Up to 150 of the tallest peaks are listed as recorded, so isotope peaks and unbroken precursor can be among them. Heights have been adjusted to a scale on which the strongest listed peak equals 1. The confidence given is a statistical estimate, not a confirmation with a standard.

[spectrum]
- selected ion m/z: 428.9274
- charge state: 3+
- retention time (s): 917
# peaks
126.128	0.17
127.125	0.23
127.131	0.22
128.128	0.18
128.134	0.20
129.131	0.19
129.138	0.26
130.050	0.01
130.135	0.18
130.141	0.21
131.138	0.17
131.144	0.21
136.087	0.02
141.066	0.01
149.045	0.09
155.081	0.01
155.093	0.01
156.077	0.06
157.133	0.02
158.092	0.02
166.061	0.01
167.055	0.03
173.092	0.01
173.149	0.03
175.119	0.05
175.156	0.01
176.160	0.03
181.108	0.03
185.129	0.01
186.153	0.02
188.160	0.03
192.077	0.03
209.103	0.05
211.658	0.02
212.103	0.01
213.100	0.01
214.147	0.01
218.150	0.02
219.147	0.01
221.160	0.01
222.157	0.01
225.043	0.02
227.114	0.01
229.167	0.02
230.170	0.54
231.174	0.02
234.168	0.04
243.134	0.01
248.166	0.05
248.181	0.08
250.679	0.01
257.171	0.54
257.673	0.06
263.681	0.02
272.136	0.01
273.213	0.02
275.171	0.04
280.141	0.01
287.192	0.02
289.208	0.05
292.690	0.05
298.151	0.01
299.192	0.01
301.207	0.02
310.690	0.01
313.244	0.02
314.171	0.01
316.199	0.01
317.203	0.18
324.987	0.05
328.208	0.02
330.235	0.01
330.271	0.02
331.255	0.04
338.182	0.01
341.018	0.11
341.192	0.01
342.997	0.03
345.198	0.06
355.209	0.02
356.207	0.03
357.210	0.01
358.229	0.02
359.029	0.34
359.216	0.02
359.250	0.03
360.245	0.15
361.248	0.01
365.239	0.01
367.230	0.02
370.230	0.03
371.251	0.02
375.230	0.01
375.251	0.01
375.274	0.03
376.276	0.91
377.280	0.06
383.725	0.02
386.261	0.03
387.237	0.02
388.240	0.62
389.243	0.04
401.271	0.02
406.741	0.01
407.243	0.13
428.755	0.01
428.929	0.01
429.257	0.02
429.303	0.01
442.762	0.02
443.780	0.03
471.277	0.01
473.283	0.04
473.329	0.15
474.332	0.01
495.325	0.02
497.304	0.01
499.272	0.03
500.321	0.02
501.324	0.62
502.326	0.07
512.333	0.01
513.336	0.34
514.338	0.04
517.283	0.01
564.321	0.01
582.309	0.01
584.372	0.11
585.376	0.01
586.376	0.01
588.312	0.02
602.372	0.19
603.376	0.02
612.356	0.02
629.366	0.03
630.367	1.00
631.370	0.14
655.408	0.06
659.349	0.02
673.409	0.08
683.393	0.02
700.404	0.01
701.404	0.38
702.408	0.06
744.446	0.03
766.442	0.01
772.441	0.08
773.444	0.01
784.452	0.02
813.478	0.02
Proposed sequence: [+229.1629]-SALEAAHK[+229.1629] (prob. 0.99)
Precursor mass error: +0.0 ppm
Intensity explained: 79%
Bonds covered: 7 of 7
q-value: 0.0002
Identified fragments: b4 (630.367); y1 (376.276); b2 (388.240); b3 (501.324); y2(2+) (257.171); intact tag (230.170); b5 (701.404); y2 (513.336); reporter ion (129.138); reporter ion (127.125); reporter ion (127.131); reporter ion (130.141); reporter ion (131.144); reporter ion (128.134); a4 (602.372); reporter ion (129.131); reporter ion (128.128); reporter ion (130.135); b1 (317.203); reporter ion (126.128); reporter ion (131.138); a2 (360.245); a3 (473.329); b4+i (631.370); y3 (584.372); b6 (772.441); a5 (673.409); b3+i (502.326); y4 (655.408); b5+i (702.408); y2(2+)+i (257.673); y1+i (377.280); AH internal (209.103); y3(2+) (292.690); a1 (289.208); b2+i (389.243); y2+i (514.338); AH-CO internal (181.108); b2-H2O (370.230); a6 (744.446); y1-NH3 (359.250); y5 (784.452); intact tag+i (231.174); a4+i (603.376); y4(2+) (328.208); y2-H2O (495.325); y5-H2O(2+) (383.725); AL-CO internal (157.133); b5-H2O (683.393); b4-H2O (612.356); y3+i (585.376); y5-H2O (766.442); AAH internal (280.141); prec(3+) (428.929); ALE internal (314.171); a3+i (474.332); a2+i (361.248); b6+i (773.444); AL internal (185.129); LE internal (243.134)

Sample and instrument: Sample source (organism): Rattus norvegicus. The sample: material: whole brain. The protease used was trypsin. The spectra come from Orbitrap Fusion, and fragmentation was by HCD.